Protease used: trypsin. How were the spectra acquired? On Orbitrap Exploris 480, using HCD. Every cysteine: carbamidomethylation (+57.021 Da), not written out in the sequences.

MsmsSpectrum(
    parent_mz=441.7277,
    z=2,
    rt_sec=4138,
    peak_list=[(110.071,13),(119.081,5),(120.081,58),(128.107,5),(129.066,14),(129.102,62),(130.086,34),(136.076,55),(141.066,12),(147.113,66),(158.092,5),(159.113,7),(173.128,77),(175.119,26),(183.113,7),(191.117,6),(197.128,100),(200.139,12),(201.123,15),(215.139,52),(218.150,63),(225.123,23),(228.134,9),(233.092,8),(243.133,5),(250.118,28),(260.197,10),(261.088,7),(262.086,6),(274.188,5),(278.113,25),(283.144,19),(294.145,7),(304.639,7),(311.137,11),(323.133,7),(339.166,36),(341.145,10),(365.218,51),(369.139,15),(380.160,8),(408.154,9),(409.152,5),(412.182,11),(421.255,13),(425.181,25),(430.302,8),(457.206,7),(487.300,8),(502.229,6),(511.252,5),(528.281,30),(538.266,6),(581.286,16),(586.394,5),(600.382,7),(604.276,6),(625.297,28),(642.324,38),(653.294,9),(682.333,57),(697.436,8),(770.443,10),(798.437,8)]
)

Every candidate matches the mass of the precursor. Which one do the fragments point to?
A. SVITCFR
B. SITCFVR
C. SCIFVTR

The answer is SITCFVR, option B. Matched b and y fragment ions: 1 for A, 6 for B and 1 for C.

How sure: 0.98
Matched peaks: 175.119 = y1, 274.188 = y2, 421.255 = y3, 581.286 = y4, 682.333 = y5, 201.123 = b2, 158.092 = y1-NH3, 183.113 = b2-H2O, 173.128 = a2, 409.152 = int(TCF), 120.081 = immonium F